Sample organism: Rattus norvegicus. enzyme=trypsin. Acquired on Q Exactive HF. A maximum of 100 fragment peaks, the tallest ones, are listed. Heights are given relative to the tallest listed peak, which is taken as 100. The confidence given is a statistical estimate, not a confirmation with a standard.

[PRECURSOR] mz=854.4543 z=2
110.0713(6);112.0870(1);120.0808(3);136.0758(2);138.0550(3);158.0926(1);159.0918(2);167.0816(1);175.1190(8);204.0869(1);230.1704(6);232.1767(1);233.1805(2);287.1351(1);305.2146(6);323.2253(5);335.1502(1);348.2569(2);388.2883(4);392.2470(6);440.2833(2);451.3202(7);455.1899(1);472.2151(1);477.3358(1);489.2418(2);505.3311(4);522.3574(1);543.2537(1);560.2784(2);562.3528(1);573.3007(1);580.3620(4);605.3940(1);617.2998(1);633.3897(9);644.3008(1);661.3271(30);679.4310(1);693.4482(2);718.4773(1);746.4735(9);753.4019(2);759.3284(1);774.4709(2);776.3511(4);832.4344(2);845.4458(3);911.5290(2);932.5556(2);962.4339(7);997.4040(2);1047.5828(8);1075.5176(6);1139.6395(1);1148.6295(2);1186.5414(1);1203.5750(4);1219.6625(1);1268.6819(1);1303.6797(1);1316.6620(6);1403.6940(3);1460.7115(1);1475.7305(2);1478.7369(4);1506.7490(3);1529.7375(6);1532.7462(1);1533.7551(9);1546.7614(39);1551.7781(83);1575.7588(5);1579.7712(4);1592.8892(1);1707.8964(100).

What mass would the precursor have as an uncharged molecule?
(m/z − 1.00728) × 2 = 1706.894 Da.

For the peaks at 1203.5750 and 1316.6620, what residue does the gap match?
Spacing 113.0870 -> leucine or isoleucine (L/I), residue mass 113.0841.

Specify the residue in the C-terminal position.
Arginine, R.

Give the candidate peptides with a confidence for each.
[+304.2071]-SLQLWDTAGQER - very high

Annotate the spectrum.
- 175.1190: y(1)
- 489.2418: y(4)
- 560.2784: y(5)
- 661.3271: y(6)
- 776.3511: y(7)
- 962.4339: y(8)
- 1075.5176: y(9)
- 1203.5750: y(10)
- 1316.6620: y(11)
- 392.2470: b(1)
- 505.3311: b(2)
- 633.3897: b(3)
- 746.4735: b(4)
- 932.5556: b(5)
- 1047.5828: b(6)
- 1148.6295: b(7)
- 1219.6625: b(8)
- 158.0926: y(1)-NH3
- 287.1351: y(2)-NH3
- 472.2151: y(4)-NH3
- 543.2537: y(5)-NH3
- 644.3008: y(6)-NH3
- 759.3284: y(7)-NH3
- 1186.5414: y(10)-NH3
- 477.3358: a(2)
- 605.3940: a(3)
- 718.4773: a(4)
- 845.4458: p-H2O++
- 1707.8964: p
- 112.0870: imm. R-NH3
- 159.0918: imm. W
- 305.2146: whole tag

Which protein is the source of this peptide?
Ras-related protein Rab-34 (Rab34, Q5U1Y1), residues 102 to 113 (not unique: other genes encoding it, 1).